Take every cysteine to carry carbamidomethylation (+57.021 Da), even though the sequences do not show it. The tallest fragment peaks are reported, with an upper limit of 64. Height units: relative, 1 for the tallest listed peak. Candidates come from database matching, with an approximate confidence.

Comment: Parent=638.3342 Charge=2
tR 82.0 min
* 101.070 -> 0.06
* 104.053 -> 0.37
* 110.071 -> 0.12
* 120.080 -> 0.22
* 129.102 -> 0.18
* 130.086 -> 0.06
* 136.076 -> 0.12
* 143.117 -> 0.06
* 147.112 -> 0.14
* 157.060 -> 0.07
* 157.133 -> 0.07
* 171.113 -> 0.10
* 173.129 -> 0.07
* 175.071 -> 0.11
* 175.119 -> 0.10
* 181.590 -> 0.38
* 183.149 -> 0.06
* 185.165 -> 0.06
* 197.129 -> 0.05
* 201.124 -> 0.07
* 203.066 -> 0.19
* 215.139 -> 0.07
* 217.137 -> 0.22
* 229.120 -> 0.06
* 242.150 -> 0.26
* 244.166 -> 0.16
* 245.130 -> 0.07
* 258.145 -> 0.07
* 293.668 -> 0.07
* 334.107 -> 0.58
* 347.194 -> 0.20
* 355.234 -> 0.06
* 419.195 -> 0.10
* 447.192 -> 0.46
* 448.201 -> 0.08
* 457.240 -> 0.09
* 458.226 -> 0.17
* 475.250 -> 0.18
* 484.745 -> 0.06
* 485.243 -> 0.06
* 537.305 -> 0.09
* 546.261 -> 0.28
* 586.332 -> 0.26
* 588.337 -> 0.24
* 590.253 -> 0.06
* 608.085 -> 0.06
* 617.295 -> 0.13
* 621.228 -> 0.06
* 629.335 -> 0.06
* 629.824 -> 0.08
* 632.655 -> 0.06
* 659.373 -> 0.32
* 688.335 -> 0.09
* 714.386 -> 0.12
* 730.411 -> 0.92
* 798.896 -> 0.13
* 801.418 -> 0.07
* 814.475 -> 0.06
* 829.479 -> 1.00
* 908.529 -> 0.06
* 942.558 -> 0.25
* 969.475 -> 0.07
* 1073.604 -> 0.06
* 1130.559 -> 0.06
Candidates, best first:
  SDMIVAAIQAEK: 0.99
Modified residues: none
Chemical formula: C54H94N14O19S
Calculated monoisotopic mass: 1274.6540 Da
Error: -0.1 ppm
Intensity explained: 71%
Bond coverage: 9 of 11
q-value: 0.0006
From protein: Histone H1.0 (H1-0, P07305)
Protein positions: 29-40
Precursor neutral mass: 1274.654 Da
Termini: one end was not made by the enzyme
Residues whose order the peaks leave open: S1-D2, A10-E11
Labelled peaks: 829.479 is y8 | 730.411 is y7 | 334.107 is b3 | 447.192 is b4 | 104.053 is immonium M | 659.373 is y6 | 546.261 is b5 | 242.150 is internal IQ | 942.558 is y9 | 588.337 is y5 | 217.137 is internal MI-CO | 347.194 is y3 | 203.066 is b2 | 475.250 is y4 | 129.102 is y1-H2O | 458.226 is y4-NH3 | 147.112 is y1 | 617.295 is b6 | 175.071 is a2 | 419.195 is a4 | 171.113 is internal VA | 457.240 is y4-H2O | 688.335 is b7 | 537.305 is y10^2 | 629.824 is parent-NH3^2 | 245.130 is internal MI | 258.145 is y2-H2O | 801.418 is b8 | 629.335 is parent-H2O^2 | 143.117 is internal VA-CO | 101.070 is immonium Q | 1073.604 is y10 | 355.234 is internal IVAA | 130.086 is y1-NH3

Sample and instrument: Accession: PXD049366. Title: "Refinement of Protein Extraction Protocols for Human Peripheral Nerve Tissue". This sample is of Homo sapiens origin. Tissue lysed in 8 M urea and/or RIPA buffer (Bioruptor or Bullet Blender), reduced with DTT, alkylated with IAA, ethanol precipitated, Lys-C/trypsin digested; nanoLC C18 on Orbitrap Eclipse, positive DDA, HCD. Sample conditions: material: sural nerve tissue, fresh frozen; extract: RIPA buffer then 8 M urea, Bullet Blender; dose: 4700 µg tissue. The digest was prepared with trypsin. MS instrument: Orbitrap Eclipse | fragmentation: HCD.